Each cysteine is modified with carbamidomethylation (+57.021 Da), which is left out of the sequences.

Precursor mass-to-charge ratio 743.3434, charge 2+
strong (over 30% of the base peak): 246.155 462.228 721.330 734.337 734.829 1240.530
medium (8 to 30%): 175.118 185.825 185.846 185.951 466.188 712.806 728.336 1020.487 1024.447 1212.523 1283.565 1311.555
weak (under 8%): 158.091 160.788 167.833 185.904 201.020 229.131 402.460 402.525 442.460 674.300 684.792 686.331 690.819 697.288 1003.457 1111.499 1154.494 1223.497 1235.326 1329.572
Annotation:
ion	m/z
y1	175.12
y2	246.16
y4	462.23
y9	1020.49
b4	466.19
b9	1024.45
b10	1111.50
b11	1240.53
b12	1311.56
y1-NH3	158.09
y2-NH3	229.13
y6-H2O	674.30
y9-NH3	1003.46
y10-NH3	1154.49
b11-NH3	1223.50
a11	1212.52
a12	1283.57
p-H2O^2+	734.34
p-NH3^2+	734.83
Putative peptide: NSLENTLTESEAR and a sodium ion in place of a proton (+21.982 Da), position not fixed by the fragments
Reliability: 90%

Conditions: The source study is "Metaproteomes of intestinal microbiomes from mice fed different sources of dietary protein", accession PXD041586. Recorded for this sample: strain: C57BL/6J; material: feces; treatment: 20% casein protein diet. Cleavage enzyme: trypsin. Spectra were recorded on Q Exactive HF using HCD fragmentation.